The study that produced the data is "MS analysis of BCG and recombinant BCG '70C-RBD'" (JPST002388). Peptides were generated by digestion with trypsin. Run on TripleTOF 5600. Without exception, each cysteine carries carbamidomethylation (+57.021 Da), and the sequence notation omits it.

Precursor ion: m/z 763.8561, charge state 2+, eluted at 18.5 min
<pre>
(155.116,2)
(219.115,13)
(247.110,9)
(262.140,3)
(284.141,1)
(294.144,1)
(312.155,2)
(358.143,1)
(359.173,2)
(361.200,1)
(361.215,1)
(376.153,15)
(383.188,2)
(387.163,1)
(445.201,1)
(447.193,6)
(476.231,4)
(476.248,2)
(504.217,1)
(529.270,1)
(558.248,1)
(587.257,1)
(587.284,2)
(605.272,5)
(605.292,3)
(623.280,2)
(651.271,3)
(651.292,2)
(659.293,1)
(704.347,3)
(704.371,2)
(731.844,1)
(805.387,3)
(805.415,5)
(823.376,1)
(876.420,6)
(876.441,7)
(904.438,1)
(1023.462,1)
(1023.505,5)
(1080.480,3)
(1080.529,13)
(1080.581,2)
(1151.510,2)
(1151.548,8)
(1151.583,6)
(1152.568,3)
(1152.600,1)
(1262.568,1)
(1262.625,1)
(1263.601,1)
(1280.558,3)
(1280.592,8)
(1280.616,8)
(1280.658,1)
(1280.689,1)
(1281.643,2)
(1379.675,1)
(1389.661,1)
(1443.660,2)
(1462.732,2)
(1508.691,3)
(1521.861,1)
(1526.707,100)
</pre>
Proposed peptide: M(ox)VEAGFATVEDVDK (confidence 0.99)
Mods: oxidation on M1; Chemical formula: C65H103N15O25S; Precursor error: +0.4 ppm; Backbone bonds with an ion: 12 of 13; Stretches of unproven order: D13-K14
Assignments: 262.140 is y2, 361.215 is y3, 476.231 is y4, 605.272 is y5, 704.347 is y6, 805.387 is y7, 876.441 is y8, 1023.505 is y9, 1080.529 is y10, 1151.548 is y11, 1280.592 is y12, 1379.675 is y13, 247.110 is b2, 376.153 is b3, 447.193 is b4, 504.217 is b5, 651.271 is b6, 823.376 is b8, 587.257 is y5-H2O, 1262.568 is y12-H2O, 312.155 is b3-CH4SO, 358.143 is b3-H2O, 587.284 is b6-CH4SO, 904.438 is b9-H2O, 219.115 is a2, 1526.707 is precursor